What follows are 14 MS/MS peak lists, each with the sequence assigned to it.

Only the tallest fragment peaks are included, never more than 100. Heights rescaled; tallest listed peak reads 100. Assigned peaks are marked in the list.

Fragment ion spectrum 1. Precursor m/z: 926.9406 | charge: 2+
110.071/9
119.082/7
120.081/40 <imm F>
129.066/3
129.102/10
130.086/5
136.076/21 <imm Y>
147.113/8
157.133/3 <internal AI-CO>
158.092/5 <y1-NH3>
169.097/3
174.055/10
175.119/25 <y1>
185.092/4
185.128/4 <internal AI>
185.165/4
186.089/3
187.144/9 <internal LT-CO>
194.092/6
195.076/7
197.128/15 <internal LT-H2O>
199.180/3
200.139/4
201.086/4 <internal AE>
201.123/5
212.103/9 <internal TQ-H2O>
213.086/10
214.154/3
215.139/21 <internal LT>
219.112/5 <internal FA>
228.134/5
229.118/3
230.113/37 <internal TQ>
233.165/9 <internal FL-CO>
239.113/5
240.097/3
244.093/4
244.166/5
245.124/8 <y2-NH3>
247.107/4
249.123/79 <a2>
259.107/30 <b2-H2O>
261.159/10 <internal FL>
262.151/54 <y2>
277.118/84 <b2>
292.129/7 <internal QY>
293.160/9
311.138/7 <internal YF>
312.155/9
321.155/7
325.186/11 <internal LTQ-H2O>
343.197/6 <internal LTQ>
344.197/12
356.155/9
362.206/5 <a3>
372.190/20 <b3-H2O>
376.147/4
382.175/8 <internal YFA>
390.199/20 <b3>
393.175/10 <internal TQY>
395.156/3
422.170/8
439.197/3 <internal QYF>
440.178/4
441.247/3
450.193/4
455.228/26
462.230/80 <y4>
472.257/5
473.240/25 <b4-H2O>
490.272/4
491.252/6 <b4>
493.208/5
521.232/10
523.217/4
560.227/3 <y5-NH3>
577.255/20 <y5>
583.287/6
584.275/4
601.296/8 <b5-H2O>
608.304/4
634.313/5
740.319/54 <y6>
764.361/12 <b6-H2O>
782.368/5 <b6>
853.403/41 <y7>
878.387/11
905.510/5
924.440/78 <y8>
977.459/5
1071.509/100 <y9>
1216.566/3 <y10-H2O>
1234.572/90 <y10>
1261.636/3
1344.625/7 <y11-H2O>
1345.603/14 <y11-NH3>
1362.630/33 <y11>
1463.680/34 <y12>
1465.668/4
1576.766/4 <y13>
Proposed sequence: EFLTQYFAIYDAESR
Confidence: 99%
Could also be: none
Mass error: -0.7 ppm
Protein: Nuclear RNA export factor 1 (LOC118267405, A0A2H1V3Z6)
Species: Spodoptera frugiperda

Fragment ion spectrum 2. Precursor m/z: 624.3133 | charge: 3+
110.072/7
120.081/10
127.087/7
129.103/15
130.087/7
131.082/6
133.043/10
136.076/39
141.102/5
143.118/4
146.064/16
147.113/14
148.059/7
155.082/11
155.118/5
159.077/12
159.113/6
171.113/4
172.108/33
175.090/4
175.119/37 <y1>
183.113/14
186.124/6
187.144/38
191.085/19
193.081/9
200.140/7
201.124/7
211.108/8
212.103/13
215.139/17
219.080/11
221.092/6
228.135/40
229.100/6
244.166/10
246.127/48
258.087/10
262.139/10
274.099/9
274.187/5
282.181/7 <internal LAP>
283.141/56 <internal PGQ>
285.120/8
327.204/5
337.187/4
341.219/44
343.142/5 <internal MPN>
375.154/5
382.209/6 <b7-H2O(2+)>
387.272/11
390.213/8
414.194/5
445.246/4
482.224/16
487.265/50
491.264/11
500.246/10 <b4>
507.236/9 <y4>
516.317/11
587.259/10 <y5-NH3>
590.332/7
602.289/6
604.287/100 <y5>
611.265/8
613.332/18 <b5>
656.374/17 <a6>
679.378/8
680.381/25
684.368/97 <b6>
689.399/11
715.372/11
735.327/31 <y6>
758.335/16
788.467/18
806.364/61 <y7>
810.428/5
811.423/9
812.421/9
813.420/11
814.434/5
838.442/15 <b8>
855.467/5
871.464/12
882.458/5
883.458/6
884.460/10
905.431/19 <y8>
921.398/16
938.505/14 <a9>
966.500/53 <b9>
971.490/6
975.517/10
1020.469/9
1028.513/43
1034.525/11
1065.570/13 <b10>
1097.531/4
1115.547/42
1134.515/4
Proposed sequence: DRVELAPGQVAMPNMSR
Confidence: 99%
Could also be: none
Mass error: -0.5 ppm

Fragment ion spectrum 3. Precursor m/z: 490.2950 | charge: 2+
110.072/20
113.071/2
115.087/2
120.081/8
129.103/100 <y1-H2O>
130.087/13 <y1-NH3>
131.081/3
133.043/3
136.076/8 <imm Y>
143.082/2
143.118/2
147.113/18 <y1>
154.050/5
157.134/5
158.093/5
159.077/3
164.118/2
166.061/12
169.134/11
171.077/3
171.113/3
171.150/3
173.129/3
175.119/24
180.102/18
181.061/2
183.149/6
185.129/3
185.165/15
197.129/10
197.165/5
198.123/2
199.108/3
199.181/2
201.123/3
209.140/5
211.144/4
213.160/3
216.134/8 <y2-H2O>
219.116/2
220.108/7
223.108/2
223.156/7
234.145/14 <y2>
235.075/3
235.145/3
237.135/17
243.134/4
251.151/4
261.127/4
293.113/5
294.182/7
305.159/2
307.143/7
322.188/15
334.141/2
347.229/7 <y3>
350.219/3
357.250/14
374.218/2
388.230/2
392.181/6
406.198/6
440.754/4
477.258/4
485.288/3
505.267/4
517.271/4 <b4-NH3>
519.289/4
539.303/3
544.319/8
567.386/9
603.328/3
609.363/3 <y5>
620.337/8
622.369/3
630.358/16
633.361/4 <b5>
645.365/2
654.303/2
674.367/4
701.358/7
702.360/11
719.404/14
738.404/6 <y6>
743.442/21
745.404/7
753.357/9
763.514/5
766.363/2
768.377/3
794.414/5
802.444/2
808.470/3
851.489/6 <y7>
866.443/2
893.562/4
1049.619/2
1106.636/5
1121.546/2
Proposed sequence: KLEYVISK
Confidence: 90%
Could also be: none
Mass error: +0.5 ppm
Protein: Peptide deformylase (LOC126912749, A0A2H1V332)
Species: Spodoptera frugiperda

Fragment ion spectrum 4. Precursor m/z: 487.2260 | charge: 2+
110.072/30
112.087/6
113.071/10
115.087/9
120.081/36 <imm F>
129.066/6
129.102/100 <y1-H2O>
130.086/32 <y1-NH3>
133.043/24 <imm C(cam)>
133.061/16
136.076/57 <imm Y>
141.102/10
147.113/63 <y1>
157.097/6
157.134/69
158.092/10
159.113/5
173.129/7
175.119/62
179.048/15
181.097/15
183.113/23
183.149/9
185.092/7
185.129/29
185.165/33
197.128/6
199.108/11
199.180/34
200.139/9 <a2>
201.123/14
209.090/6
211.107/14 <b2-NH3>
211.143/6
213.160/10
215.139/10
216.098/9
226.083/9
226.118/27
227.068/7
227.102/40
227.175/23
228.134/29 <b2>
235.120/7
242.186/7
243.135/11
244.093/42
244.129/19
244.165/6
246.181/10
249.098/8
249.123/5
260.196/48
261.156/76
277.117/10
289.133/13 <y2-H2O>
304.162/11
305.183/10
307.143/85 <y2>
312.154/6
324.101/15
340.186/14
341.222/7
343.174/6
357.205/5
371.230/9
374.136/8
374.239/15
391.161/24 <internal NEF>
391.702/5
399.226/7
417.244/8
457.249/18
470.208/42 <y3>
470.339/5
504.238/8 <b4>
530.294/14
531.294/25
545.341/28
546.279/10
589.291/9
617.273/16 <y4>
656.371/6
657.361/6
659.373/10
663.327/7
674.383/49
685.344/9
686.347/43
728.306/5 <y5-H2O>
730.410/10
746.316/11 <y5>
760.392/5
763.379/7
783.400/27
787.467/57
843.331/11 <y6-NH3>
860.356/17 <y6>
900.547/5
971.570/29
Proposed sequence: INEFYC(cam)K
Confidence: 99%
Could also be: none
Mass error: -0.1 ppm

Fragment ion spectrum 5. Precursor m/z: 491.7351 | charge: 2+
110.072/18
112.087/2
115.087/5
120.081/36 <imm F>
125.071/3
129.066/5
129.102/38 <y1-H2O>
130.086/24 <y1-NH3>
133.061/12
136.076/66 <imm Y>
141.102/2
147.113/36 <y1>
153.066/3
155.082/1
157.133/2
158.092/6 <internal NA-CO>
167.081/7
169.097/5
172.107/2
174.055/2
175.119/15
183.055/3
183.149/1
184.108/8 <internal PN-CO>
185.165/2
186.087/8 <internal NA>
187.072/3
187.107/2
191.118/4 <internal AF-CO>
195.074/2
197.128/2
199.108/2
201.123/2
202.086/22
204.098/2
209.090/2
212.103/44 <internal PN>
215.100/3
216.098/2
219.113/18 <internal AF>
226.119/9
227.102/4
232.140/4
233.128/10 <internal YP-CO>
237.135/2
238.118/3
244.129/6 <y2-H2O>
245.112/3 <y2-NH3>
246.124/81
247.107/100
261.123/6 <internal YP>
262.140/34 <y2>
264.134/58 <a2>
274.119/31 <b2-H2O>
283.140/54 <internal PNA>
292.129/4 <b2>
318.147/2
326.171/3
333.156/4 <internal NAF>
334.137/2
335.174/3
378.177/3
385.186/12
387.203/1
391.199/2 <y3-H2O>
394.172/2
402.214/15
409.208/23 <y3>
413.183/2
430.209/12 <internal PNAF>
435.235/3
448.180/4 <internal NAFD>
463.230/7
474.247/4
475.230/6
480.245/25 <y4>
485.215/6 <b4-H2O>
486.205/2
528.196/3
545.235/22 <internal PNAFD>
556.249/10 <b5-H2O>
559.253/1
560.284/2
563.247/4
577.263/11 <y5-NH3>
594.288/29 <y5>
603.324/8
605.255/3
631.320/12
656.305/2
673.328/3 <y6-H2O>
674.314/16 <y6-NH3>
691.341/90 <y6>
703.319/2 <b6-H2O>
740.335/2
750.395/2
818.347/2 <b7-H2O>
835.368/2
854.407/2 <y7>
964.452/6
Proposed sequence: QYPNAFDK
Confidence: 99%
Could also be: none
Mass error: +0.1 ppm

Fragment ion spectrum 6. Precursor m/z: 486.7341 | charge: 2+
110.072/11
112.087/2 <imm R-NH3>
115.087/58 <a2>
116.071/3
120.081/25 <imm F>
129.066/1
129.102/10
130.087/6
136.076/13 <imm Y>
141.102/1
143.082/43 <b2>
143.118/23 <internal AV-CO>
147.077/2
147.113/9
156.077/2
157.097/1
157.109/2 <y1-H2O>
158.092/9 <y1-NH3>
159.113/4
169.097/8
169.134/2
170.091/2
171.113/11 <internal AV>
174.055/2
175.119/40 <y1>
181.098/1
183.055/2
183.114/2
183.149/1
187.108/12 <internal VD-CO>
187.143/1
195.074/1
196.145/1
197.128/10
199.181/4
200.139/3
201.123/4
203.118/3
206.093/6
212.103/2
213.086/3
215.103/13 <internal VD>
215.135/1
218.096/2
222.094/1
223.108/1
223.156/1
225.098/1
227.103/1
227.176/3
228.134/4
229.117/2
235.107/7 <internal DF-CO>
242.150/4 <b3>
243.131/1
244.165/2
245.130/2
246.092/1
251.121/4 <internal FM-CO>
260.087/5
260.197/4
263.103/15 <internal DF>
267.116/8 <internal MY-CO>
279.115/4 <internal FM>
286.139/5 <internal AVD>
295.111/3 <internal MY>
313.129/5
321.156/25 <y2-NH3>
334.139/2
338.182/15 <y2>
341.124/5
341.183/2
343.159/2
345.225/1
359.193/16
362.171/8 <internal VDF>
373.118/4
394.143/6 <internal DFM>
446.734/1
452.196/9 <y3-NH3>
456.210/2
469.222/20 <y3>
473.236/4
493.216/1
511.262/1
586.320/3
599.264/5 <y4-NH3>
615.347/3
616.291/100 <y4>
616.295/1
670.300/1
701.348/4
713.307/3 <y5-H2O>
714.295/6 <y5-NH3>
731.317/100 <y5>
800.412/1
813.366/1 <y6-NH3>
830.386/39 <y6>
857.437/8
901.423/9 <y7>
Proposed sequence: AAVDFMYR
Confidence: 99%
Could also be: none
Mass error: +0.2 ppm

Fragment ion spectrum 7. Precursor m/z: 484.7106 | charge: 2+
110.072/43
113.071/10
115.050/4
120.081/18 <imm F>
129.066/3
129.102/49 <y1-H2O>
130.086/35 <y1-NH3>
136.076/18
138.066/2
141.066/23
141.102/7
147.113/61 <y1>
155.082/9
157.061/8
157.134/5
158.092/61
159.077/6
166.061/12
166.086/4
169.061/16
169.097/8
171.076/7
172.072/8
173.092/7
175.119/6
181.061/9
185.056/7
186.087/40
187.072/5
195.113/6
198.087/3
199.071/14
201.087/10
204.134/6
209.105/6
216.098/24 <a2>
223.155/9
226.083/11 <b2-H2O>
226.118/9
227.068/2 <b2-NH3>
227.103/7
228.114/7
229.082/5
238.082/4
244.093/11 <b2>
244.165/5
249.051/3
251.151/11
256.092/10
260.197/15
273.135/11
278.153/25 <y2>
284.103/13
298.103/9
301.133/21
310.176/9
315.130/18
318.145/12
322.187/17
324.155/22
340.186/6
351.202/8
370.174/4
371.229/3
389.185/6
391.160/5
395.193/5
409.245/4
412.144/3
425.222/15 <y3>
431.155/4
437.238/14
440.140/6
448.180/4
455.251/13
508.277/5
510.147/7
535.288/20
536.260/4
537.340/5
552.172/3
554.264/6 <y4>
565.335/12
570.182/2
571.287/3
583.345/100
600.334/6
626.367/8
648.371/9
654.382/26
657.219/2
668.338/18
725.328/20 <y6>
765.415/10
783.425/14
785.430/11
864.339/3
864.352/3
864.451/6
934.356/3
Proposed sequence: NEGNEFMK
Confidence: 98%
Could also be: none
Mass error: -0.3 ppm

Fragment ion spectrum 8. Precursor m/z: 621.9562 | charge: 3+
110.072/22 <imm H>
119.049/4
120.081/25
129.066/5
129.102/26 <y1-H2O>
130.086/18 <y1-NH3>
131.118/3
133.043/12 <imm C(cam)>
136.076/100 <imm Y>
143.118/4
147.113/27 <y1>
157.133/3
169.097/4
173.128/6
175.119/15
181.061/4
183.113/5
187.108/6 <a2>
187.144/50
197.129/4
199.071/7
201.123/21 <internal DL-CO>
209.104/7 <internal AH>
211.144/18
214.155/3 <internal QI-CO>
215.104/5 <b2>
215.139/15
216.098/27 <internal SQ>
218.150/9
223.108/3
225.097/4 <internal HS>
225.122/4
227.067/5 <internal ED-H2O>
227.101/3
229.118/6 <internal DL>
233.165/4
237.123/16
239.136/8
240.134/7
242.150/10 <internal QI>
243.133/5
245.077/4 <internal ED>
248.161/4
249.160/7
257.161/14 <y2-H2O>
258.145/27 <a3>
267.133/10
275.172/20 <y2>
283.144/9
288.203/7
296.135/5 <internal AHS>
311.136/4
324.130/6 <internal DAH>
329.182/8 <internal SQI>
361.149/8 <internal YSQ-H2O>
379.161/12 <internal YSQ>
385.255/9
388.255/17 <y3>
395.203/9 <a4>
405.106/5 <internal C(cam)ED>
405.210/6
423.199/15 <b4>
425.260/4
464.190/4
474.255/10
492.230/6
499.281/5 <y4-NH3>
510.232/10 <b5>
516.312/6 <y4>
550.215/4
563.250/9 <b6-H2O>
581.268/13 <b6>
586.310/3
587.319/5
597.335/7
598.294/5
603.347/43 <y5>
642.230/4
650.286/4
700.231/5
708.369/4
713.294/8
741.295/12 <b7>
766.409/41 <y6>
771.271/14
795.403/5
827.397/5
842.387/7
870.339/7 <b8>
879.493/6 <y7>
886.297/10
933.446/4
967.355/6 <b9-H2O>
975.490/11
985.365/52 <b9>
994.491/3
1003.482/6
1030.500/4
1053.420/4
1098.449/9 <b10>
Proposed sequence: VDAHSAC(cam)EDLYSQIQK
Confidence: 99%
Could also be: none
Mass error: -0.1 ppm
Protein: Protein MIX23 (LOC118268266, A0A2H1WUR8)
Species: Spodoptera frugiperda

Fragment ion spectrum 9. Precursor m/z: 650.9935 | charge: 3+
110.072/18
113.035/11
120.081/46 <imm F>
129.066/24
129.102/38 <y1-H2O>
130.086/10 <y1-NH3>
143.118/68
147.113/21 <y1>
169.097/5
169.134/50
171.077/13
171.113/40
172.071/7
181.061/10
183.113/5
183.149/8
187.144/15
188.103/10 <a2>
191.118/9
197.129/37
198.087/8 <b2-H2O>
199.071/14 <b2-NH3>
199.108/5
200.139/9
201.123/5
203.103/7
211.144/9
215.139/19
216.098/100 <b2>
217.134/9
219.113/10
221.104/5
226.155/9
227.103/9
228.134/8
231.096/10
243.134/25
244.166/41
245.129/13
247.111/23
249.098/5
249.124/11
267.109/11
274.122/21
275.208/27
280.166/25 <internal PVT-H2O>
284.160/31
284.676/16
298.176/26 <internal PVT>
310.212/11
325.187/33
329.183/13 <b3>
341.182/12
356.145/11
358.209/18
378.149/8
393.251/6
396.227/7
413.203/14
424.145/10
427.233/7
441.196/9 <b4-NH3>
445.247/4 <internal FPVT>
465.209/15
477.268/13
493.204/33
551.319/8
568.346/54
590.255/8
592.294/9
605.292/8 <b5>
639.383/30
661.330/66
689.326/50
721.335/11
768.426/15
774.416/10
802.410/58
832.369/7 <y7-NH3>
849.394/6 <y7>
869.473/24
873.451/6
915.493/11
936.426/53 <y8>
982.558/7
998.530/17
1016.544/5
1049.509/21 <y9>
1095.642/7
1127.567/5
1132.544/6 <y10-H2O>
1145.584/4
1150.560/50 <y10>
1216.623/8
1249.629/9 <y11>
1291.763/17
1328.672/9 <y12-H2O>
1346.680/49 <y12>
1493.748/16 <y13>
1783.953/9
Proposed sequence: TNLEFPVTISKEDSNEK
Confidence: 99%
Could also be: none
Mass error: +0.2 ppm

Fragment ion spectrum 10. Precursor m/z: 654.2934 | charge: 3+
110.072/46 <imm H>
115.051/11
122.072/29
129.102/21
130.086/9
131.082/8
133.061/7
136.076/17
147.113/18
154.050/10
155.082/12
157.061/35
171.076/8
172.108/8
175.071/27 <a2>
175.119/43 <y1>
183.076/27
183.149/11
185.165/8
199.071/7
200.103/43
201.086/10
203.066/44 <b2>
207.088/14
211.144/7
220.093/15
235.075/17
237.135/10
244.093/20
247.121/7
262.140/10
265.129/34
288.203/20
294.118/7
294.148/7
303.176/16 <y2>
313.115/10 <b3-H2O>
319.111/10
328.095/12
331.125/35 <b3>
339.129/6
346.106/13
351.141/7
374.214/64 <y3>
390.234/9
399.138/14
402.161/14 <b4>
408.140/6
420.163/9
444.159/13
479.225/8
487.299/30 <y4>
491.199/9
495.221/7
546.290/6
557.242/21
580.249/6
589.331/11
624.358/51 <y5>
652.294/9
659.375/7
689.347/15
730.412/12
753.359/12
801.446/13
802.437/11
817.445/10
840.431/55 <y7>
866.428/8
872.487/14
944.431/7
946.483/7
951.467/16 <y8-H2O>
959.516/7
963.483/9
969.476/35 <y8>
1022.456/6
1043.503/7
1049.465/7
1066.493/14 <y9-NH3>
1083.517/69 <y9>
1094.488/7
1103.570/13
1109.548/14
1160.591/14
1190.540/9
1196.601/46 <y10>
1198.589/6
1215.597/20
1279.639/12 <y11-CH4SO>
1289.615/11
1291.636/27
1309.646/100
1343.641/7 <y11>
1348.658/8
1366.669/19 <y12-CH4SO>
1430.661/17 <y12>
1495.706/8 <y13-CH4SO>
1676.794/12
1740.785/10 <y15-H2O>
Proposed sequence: SDQAESM(ox)LNESEHIAQR
Confidence: 99%
Could also be: none
Mass error: -0.4 ppm

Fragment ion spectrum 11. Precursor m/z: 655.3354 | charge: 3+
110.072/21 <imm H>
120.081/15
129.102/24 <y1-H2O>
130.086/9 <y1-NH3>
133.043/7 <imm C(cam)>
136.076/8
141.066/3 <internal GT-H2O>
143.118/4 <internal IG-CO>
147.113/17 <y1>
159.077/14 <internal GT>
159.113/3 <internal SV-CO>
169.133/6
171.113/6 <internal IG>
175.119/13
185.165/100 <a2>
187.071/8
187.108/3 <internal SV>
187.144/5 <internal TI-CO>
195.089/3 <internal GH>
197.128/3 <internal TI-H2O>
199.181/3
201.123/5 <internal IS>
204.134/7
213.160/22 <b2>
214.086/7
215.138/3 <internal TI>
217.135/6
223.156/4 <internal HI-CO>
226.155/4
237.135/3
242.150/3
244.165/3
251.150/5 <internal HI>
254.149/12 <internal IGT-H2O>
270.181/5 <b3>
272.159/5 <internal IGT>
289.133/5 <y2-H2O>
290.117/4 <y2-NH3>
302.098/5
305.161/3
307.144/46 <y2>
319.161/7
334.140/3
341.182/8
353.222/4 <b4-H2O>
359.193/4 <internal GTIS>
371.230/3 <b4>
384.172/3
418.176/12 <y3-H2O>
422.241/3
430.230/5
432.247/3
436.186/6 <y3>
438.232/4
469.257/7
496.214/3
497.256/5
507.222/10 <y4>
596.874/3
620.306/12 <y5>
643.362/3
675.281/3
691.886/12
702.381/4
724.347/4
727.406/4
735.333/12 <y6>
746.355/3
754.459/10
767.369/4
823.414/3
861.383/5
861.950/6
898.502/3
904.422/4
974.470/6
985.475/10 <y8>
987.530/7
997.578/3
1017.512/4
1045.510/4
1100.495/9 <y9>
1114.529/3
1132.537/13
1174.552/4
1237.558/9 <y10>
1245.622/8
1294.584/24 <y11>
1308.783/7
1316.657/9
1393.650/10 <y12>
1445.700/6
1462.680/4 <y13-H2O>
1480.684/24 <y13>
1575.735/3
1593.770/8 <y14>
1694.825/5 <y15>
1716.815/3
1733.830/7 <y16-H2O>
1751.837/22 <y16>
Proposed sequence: VIGTISVGHDHIDLAEC(cam)K
Confidence: 99%
Could also be: none
Mass error: +0.5 ppm

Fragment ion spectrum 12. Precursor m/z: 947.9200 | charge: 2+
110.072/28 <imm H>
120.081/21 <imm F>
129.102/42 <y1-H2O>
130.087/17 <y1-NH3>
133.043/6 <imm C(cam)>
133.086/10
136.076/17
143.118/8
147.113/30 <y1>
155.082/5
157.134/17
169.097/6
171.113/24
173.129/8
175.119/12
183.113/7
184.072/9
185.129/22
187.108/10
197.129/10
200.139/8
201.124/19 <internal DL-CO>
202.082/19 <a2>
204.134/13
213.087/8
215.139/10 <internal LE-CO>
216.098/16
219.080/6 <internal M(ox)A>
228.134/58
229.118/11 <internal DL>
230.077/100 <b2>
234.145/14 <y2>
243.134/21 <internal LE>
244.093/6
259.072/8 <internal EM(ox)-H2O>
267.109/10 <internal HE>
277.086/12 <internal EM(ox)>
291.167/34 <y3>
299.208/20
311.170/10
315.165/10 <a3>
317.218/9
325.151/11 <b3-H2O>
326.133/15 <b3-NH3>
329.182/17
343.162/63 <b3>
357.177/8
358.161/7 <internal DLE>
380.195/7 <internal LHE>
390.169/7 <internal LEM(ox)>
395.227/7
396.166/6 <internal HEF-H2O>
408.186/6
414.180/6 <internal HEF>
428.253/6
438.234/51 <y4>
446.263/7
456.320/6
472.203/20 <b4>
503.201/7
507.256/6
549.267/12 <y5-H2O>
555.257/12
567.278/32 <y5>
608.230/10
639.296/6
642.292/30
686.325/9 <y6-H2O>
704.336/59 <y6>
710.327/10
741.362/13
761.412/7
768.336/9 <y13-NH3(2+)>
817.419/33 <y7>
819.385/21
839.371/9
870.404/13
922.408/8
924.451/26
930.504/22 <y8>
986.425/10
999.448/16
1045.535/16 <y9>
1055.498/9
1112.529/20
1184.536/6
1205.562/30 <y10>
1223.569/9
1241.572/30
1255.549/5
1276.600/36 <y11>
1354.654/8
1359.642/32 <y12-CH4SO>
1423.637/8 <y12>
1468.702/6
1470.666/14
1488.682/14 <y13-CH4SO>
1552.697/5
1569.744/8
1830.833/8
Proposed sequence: NDLEM(ox)AC(cam)DILHEFGSK
Confidence: 99%
Could also be: none
Mass error: +0.9 ppm

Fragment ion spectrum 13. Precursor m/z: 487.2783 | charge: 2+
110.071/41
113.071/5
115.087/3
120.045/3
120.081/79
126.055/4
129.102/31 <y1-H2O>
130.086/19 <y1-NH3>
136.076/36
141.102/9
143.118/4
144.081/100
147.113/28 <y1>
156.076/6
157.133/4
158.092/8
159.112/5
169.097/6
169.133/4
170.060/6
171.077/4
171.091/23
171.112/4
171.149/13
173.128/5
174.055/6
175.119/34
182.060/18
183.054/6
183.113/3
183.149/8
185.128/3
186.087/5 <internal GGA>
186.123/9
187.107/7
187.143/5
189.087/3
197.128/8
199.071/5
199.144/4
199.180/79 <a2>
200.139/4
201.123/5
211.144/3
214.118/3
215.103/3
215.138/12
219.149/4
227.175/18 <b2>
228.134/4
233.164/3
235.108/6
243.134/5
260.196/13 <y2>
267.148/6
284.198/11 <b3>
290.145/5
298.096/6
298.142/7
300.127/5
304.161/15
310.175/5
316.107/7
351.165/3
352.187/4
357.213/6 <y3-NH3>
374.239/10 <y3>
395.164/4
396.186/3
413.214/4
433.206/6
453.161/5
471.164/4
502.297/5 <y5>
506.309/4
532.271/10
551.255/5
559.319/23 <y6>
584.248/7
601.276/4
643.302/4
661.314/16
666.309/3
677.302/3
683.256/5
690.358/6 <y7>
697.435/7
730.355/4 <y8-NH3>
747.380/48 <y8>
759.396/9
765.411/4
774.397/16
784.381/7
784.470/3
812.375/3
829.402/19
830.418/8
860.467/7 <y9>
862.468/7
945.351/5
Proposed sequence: LLGMGGANLK
Confidence: 99%
Could also be: none
Mass error: -0.6 ppm

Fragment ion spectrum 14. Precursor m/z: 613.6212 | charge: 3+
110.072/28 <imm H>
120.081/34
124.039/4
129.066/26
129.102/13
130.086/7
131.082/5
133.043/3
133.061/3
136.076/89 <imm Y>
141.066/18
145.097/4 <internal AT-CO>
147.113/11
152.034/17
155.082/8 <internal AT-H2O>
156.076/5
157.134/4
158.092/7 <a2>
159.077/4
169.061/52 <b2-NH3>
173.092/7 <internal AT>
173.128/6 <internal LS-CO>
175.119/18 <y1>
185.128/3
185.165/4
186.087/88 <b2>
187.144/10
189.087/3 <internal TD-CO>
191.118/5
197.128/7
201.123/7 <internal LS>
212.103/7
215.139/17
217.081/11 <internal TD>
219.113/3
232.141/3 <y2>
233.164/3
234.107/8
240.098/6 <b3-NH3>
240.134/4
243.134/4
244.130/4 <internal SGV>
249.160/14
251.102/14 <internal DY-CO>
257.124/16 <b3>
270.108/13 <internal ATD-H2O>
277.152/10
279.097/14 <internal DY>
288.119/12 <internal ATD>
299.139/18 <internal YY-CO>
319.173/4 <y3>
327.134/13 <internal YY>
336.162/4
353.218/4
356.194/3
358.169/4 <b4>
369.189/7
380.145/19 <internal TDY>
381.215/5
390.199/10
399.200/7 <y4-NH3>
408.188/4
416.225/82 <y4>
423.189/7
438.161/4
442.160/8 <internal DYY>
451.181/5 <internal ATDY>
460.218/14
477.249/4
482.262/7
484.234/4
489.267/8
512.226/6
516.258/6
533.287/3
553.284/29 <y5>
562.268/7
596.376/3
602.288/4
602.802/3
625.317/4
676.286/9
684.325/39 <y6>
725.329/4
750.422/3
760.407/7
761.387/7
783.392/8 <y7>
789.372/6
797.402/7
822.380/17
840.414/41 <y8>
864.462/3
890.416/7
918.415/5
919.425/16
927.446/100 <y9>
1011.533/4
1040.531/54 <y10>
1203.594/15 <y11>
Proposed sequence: GQATDYYLSGVMHPSGR
Confidence: 99%
Could also be: none
Mass error: +0.0 ppm

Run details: The study covers Spodoptera frugiperda and Trichoplusia ni. For digestion, trypsin was used. Where isotope peaks gave a fragment's charge, it was converted to its singly charged m/z.